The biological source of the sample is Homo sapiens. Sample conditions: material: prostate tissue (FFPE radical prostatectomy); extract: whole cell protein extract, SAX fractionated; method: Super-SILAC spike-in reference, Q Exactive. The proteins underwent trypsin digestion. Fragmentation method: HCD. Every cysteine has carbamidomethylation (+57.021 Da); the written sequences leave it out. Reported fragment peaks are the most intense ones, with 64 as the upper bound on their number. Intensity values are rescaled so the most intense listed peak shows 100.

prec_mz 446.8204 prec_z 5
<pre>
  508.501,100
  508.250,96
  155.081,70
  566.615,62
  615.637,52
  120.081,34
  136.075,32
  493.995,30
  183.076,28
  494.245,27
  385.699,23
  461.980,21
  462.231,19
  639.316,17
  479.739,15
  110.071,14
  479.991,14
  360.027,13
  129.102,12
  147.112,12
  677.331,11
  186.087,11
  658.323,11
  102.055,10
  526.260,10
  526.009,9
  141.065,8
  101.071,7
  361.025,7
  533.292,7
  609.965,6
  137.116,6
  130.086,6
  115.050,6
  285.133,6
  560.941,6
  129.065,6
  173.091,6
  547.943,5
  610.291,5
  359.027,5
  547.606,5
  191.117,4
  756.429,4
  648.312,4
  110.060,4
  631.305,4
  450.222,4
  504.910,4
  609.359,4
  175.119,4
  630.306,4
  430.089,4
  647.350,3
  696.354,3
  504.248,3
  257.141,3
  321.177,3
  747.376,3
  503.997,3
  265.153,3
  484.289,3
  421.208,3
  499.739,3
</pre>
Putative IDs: {"EAGGAFGKREQAEEERYFR": 0.99}
Elemental formula: C96H144N30O32
Calculated monoisotopic mass: 2229.0563 Da
Backbone bonds with an ion: 11 of 18
From protein: ATPase inhibitor, mitochondrial (ATP5IF1, Q9UII2)
Residues: 42-60
Observed mass: 2229.066 Da
Residues the ladder does not order: E1-A2, R9-E13, R16-F18
Peak annotations: y1+ = 175.119 | y4++ = 321.177 | y5++ = 385.699 | y6++ = 450.222 | y11+++ = 504.910 | y12+++ = 547.606 | y13+++ = 566.615 | y14+++ = 615.637 | y15+++ = 639.316 | y16+++ = 658.323 | y17+++ = 677.331 | b2-H2O+ = 183.076 | a1+ = 102.055 | a2+ = 173.091 | internal-AGG = 186.087 | Q immonium = 101.071 | F immonium = 120.081 | Y immonium = 136.075 | y12+++ isotope = 547.943